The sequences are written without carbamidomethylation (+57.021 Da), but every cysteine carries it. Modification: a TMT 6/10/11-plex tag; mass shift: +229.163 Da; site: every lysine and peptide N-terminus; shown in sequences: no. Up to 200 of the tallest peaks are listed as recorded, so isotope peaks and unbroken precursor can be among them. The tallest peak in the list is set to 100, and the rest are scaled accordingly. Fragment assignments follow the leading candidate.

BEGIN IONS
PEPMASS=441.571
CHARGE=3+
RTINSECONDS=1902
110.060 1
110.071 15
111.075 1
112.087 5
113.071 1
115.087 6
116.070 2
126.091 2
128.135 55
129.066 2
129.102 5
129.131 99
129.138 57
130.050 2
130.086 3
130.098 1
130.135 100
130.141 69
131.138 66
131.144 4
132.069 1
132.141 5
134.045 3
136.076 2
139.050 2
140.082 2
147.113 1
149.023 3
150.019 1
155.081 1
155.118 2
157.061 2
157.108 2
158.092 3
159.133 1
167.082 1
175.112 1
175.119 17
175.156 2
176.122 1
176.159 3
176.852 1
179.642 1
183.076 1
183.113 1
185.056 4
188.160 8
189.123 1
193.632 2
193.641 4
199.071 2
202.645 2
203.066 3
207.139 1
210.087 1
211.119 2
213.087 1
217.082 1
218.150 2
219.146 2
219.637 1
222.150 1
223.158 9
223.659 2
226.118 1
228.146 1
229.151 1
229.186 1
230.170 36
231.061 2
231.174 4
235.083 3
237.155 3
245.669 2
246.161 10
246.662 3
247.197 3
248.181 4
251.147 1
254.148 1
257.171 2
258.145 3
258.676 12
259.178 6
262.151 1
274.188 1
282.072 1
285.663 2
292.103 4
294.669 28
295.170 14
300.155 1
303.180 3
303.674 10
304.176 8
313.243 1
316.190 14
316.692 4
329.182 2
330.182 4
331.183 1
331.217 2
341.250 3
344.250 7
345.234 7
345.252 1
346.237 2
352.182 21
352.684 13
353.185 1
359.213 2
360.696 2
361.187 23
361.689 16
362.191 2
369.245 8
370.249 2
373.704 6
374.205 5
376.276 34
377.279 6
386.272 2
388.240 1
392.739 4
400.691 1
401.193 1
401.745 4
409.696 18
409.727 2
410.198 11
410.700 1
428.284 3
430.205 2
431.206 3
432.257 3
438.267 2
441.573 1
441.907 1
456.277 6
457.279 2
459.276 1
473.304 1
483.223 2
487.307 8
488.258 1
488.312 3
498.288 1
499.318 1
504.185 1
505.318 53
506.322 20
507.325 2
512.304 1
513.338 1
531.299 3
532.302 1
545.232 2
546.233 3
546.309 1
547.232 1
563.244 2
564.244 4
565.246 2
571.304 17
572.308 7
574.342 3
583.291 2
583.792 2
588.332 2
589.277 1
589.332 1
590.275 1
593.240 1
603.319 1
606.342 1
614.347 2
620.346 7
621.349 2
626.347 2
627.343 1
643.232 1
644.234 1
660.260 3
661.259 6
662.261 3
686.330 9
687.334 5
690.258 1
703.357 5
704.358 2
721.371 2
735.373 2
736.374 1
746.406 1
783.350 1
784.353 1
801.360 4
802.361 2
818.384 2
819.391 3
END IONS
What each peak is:
reporter ion: 130.135
reporter ion: 129.131
reporter ion: 130.141
reporter ion: 131.138
reporter ion: 129.138
reporter ion: 128.135
y2: 505.318
tag ion: 230.170
y1: 376.276
b3++: 294.669
b4++: 352.182
y2 isotope: 506.322
b5++: 409.696
b3-NH3: 571.304
b3++ isotope: 295.170
b4++ isotope: 352.684
b5++ isotope: 410.198
b4-NH3: 686.330
y2-H2O: 487.307
b3-NH3 isotope: 572.308
y3: 620.346
y1 isotope: 377.279
b2-NH3: 456.277
b4-NH3 isotope: 687.334
reporter ion isotope: 132.141
b4: 703.357
Imm-R-NH3: 112.087
tag ion isotope: 231.174
b5-NH3: 801.360
b1++: 193.641
reporter ion: 131.144
b2++: 237.155
y2-H2O isotope: 488.312
y3 isotope: 621.349
b5: 818.384
b3: 588.332
b5-NH3 isotope: 802.361
b1: 386.272
y2 2nd isotope: 507.325
b2-NH3 isotope: 457.279
b3-H2O++: 285.663
y4: 735.373
b4 isotope: 704.358
b5-H2O++: 400.691
y4 isotope: 736.374
b5++ 2nd isotope: 410.700
b4++ 2nd isotope: 353.185
b2: 473.304
precursor+++: 441.573
y3-NH3: 603.319
b5-H2O++ isotope: 401.193
b3 isotope: 589.332
precursor+++ isotope: 441.907
Hits: {"RSDDN(+0.98)EK": "very high"}
Theoretical neutral mass: 1321.6880 Da | Cleavages seen: 6 of 6 | Measured neutral mass: 1321.691 Da

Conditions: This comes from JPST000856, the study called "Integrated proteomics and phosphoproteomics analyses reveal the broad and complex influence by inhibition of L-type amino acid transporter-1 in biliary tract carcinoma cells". Sample species: Homo sapiens. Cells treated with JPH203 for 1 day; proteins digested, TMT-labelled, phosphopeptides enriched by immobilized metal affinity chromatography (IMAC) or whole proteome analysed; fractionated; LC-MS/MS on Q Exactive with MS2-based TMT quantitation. Conditions of this sample: strain: KKU-100; material: biliary tract cancer cells; extract: whole proteome. Peptides were generated by digestion with trypsin. Data were collected on Q Exactive.